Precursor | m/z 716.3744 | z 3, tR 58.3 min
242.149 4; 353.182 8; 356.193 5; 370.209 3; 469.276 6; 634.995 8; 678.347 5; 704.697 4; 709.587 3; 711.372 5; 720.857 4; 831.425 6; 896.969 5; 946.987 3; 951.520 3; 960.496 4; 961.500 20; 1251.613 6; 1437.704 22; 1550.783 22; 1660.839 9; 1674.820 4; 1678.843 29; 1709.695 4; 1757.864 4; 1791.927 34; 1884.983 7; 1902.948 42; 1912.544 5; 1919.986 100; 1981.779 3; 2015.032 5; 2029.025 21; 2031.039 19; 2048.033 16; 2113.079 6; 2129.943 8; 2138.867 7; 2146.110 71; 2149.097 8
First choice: VQQLQISVDQHGDNLKNT[-18.0106]K (outside chance); or VQQLQISVD[-18.0106]QHGDNLKNTK (outside chance); or VQQLQISVDQHGD[-18.0106]NLKNTK (outside chance)
The doubt is over which residue is modified.
Peak annotations (best match): 242.149 (internal QL), 356.193 (b3), 370.209 (internal QQL), 469.276 (b4), 960.496 (y17^2+), 1251.613 (y11), 1437.704 (y13), 1550.783 (y14), 1660.839 (y15-18), 1678.843 (y15), 1791.927 (y16), 1902.948 (y17-17), 1919.986 (y17), 2048.033 (y18)

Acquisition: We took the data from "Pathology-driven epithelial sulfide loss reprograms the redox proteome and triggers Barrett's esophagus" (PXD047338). Species of origin: Homo sapiens. Recorded for this sample: material: esophageal biopsy. Proteolytic enzyme: trypsin. Instrument: timsTOF Pro 2.